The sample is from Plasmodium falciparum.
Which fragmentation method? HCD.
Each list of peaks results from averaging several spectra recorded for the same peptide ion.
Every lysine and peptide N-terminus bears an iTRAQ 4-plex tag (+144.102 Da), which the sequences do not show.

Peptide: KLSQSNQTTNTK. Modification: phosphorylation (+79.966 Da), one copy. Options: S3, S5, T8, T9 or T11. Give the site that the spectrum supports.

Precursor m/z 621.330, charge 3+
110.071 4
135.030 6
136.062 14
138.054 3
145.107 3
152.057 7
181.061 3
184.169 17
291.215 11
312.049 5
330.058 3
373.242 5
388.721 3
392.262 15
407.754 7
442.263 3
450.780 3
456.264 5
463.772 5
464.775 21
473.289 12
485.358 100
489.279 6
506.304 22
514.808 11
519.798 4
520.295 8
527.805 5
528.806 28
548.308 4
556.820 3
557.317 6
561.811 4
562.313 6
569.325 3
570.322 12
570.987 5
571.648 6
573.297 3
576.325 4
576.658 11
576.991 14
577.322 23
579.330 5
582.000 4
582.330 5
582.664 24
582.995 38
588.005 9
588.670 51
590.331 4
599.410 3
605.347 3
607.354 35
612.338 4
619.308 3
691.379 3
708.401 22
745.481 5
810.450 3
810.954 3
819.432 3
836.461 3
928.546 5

For b(4)^2+ at 373.242 and b(4) at 745.481, S5 gives a match and placement on S3 gives none. The evidence from y(5) at 708.401 and y(6) at 836.461 fits S5 and not T8. S5, not T9, is consistent with y(4) at 607.354, y(5) at 708.401 and y(6) at 836.461. It is on S5, making the peptide KLSQS[Phospho]NQTTNTK.

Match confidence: 98%
Fragment annotation: y(1) at 291.215, y(2) at 392.262, y(3) at 506.304, y(4) at 607.354, y(5) at 708.401, y(6) at 836.461, b(4) at 745.481, b(4)^2+ at 373.242, y(3)-NH3 at 489.279, y(4)-NH3 at 590.331, y(5)-NH3 at 691.379, y(6)-NH3 at 819.432, b(3)-H2O at 599.410, b(5)-H3PO4^2+ at 407.754, b(6)-H3PO4 at 928.546, b(6)-H3PO4^2+ at 464.775, b(7)-H3PO4^2+ at 528.806, b(8)-H3PO4^2+ at 579.330, b(8)-H2O^2+ at 619.308, p-H3PO4^3+ at 588.670, tag ion at 145.107